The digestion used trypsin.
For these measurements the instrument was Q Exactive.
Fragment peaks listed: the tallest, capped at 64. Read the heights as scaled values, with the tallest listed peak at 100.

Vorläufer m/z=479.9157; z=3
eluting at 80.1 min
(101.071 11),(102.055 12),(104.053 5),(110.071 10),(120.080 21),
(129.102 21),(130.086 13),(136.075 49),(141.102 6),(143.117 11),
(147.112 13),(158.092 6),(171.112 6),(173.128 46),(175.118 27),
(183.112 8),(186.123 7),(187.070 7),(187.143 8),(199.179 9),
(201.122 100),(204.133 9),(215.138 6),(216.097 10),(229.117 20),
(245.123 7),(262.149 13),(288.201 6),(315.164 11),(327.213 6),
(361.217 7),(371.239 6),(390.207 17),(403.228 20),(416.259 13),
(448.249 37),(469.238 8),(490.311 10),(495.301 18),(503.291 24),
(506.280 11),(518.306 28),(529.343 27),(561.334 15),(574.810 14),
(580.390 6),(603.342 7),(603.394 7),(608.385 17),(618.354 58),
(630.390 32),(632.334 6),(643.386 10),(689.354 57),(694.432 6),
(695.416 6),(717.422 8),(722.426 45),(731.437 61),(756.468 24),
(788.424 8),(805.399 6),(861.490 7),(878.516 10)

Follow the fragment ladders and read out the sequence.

Precursor m/z 479.9157 at 3+ works out to 1436.725 Da neutral mass.

Starting from water plus a proton (19.018), the y series reads from the C-terminus:
y1 175.118: +156.100 = R
y2 262.149: +87.031 = S
y3 390.207: +128.058 = Q
y4 503.291: +113.084 = L/I
y5 632.334: +129.043 = E
y6 689.354: +57.020 = G
y7 788.424: +99.070 = V
From the last y ion up to MH+: 649.31 = a gap that this step does not resolve

b ions: N-terminus first, starting mass one proton (1.007):
b2 216.097: +215.090 = a gap that could be N + T, or Q + S
b3 315.164: +99.067 = V

Joining the ladders at b 315.164 and y 788.424: 335.15 = a gap that this step does not resolve

Reading, N- to C-terminus: [215.090 Da]V[335.15 Da]VGELQSR (unresolved stretches are given as masses). L is written for L/I.

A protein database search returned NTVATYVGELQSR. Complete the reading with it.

215.090 = NT (calculated 215.091)
335.15 = ATY (calculated 335.148)
Whole peptide: calculated 1436.726 Da, measured 1436.725.

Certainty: 99%
What each peak is: 689.354 is y6; 136.075 is Y immonium; 175.118 is y1; 503.291 is y4; 390.207 is y3; 262.149 is y2; 102.055 is E immonium; 315.164 is b3; 101.071 is Q immonium; 216.097 is b2; 469.238 is b5-H2O; 788.424 is y7; 245.123 is y2-NH3; 158.092 is y1-NH3; 632.334 is y5